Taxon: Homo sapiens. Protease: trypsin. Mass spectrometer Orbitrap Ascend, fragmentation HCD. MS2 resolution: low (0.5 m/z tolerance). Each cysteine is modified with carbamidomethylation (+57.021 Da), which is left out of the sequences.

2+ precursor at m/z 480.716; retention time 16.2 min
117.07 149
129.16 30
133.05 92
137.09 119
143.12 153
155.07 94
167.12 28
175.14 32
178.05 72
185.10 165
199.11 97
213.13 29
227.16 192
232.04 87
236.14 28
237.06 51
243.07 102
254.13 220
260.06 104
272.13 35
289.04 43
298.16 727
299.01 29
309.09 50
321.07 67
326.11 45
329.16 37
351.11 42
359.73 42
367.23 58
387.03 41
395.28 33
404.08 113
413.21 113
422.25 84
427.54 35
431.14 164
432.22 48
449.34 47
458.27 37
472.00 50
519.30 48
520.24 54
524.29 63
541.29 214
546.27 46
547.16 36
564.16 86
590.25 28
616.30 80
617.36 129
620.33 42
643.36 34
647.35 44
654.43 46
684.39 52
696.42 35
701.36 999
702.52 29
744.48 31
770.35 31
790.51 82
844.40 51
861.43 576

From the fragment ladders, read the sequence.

For precursor m/z 480.716 and charge 2+: neutral mass 959.417 Da.

The y ladder begins at 19.018 (water plus a proton) and is read from the C-terminus:
y 185.10: +166.08 = a stretch of undetermined residues
y 298.16: +113.06 = L/I
y 413.21: +115.05 = D
y 541.29: +128.08 = K/Q
y 701.36: +160.07 = C(+57.02)
y 861.43: +160.07 = C(+57.02)
The gap from the last y ion to the whole peptide (MH+) is 98.99, which corresponds to V

Reading, N- to C-terminus: VCC(K/Q)DL[gap 166.08] (unresolved stretches are given as masses). Mass does not tell L from I, so L stands for either.

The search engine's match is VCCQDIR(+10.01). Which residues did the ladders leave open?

R(+10.01) accounts for the 166.08 gap (calc. 166.109).
Whole peptide: calculated 959.419 Da, measured 959.417.

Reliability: 0.99
Fragment ions: y1-H2O 167.12; y1 185.10; a2 232.04; b2-NH3 243.07; b2 260.06; y2 298.16; y5²⁺ 351.11; y3-H2O 395.28; y3 413.21; y6-H2O²⁺ 422.25; y6²⁺ 431.14; y4-NH3 524.29; y4 541.29; y5 701.36; y5 13C 702.52; y6-NH3 844.40; y6 861.43